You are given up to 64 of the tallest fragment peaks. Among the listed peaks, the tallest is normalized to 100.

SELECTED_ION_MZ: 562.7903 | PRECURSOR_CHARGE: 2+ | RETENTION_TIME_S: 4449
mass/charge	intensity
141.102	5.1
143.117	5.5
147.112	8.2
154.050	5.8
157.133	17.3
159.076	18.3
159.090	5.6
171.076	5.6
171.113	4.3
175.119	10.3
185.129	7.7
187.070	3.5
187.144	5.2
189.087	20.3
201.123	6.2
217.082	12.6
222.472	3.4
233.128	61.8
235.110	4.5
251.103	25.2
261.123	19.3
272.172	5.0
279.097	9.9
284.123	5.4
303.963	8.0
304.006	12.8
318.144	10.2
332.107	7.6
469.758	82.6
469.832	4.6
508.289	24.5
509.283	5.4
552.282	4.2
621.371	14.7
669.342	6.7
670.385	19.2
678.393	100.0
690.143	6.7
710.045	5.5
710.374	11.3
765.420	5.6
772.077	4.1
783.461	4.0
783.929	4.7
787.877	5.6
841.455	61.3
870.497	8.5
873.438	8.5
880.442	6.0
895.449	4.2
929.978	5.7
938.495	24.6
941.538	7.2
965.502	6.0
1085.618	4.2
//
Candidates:
1) DAPYGLSFVR | 0.99
Calculated monoisotopic mass: 1123.5662 Da | Taxon: Bos taurus | Neutral mass: 1123.566 Da | Residues the ladder does not order: D1-A2, S7-V9
Fragment matches: {"internal GL-CO": 143.12, "a2": 159.08, "internal GL": 171.11, "y1": 175.12, "b2": 187.07, "internal LS": 201.12, "internal PY-CO": 233.13, "internal PY": 261.12, "b3": 284.12, "internal PYG": 318.14, "y8(2+)": 469.76, "y4": 508.29, "y5": 621.37, "y6": 678.39, "y7": 841.46}

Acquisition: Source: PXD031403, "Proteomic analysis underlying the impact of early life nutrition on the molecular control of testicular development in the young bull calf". The sample was sourced from Bos taurus. Sample conditions: material: testes parenchyma. Peptides were produced with trypsin as the protease. Peptides were fragmented with HCD and the spectra were recorded on Q Exactive.